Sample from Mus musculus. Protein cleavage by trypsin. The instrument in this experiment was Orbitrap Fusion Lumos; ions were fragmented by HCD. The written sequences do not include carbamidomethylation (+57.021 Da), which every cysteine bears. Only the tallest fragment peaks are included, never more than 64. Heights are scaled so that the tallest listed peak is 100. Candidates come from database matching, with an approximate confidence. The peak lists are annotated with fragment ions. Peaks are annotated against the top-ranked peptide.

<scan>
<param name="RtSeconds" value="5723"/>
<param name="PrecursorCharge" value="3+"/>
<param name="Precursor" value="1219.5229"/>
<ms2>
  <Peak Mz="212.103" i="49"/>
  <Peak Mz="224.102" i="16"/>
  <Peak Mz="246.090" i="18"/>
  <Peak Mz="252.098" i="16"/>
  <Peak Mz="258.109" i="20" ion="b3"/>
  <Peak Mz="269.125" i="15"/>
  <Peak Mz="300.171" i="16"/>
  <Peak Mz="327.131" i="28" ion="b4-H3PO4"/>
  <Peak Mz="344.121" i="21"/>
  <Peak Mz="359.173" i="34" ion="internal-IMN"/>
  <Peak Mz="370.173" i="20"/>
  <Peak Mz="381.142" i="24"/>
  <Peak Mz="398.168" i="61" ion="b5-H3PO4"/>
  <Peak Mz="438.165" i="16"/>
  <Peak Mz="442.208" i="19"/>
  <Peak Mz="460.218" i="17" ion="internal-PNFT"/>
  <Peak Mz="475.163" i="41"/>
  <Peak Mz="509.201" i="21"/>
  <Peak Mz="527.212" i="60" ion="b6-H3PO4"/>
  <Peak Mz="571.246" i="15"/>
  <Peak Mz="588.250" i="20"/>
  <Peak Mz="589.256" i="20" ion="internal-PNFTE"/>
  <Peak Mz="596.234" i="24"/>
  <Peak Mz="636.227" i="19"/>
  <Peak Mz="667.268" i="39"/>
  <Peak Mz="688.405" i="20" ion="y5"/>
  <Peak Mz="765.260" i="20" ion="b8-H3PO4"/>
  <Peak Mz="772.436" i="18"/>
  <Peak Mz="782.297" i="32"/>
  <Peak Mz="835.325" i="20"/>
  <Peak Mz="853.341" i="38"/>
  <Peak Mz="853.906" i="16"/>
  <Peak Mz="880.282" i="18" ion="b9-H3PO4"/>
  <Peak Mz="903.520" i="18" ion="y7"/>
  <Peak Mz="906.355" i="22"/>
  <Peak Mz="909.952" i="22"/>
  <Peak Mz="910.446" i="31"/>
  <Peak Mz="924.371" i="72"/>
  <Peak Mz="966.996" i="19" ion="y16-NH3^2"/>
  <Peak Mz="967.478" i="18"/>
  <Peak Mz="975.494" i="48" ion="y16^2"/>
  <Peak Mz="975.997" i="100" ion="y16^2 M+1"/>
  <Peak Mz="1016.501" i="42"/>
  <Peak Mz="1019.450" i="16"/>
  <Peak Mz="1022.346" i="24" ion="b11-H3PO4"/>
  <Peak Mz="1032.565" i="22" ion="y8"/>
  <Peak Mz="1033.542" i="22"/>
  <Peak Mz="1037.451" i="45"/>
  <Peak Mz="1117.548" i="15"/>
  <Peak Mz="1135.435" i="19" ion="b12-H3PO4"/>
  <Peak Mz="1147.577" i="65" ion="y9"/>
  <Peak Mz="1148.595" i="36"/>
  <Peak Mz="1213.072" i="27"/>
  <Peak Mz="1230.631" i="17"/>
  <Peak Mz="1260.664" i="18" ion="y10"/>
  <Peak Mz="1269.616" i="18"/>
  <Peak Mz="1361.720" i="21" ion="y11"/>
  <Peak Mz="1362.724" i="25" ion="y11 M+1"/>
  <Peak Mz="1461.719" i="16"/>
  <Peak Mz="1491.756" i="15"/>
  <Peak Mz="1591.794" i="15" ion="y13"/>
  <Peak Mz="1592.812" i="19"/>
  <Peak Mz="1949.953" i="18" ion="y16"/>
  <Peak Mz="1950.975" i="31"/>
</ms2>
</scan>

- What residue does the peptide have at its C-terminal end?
  Leucine or isoleucine (L/I).

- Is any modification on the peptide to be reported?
  Modified: yes (phosphorylation on S4 and phosphorylation on S7).

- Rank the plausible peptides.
  * GAES(ph)AES(ph)ADAAIMNNDPNFTETIDESKKEWLI (confidence 0.99)